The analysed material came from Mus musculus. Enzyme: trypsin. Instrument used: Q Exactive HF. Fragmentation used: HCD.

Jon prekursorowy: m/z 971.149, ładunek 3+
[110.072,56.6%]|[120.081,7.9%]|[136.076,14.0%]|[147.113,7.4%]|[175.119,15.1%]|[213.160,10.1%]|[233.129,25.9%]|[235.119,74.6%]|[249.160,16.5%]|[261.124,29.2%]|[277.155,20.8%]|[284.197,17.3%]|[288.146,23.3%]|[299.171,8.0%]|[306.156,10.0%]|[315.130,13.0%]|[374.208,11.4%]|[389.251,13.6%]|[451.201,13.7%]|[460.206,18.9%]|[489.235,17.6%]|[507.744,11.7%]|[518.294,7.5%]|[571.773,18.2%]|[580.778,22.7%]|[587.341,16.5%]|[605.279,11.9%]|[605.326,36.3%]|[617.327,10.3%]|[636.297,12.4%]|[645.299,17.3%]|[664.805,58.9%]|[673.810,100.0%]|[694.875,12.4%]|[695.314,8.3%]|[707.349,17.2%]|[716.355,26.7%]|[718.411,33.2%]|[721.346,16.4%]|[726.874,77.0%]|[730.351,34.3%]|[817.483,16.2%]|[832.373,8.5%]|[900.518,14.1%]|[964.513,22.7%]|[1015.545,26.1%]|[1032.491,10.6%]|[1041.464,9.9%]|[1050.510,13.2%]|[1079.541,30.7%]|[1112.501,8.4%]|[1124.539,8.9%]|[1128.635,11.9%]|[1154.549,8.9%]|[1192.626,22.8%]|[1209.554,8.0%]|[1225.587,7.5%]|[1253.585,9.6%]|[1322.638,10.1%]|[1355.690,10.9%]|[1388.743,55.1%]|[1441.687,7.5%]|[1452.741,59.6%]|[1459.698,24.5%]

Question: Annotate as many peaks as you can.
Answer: 175.119 = y1 +R, 389.251 = y3 +TL, 518.294 = y4 +E, 605.326 = y5 +S, 718.411 = y6 +I, 817.483 = y7 +V, 964.513 = y8 +M[+15.9949], 1079.541 = y9 +D, 1192.626 = y10 +L, 1355.690 = y11 +Y, 1452.741 = y12 +P, 726.874 = y12++, 235.119 = b2 +HP, 306.156 = b3 +A, 695.314 = b6 +PEY, 832.373 = b7 +H, 460.206 = b8++ +S, 1032.491 = b9 +L, 580.778 = b10++ +Q, 645.299 = b11++ +E, 673.810 = b12++ +G, 1459.698 = b13 +L, 730.351 = b13++, 900.518 = y8-CH4SO, 1015.545 = y9-CH4SO, 1388.743 = y12-CH4SO, 694.875 = y12-CH4SO++, 288.146 = b3-H2O, 451.201 = b8-H2O++, 507.744 = b9-H2O++, 571.773 = b10-H2O++, 636.297 = b11-H2O++, 664.805 = b12-H2O++, 1441.687 = b13-H2O, 721.346 = b13-H2O++, 1253.585 = b22-NH3++, 213.160 = int VI, 233.129 = int PY-CO, 249.160 = int YL-CO, 261.124 = int PY, 277.155 = int YL, 315.130 = int QEG, 374.208 = int LPY, 489.235 = int PYLD, 110.072 = imm(H), 136.076 = imm(Y)

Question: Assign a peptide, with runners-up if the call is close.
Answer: HPAPEYHSLQEGLPYLDM[+15.9949]VISETLR
Certainty: 0.99
Other candidates: n/a

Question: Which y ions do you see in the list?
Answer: y1, y3, y4, y5, y6, y7, y8, y9, y10, y11 and y12.

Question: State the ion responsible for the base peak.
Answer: Assignment for m/z 673.810: b12++, i.e. the first 12 residues (HPAPEYHSLQEG), charge 2+.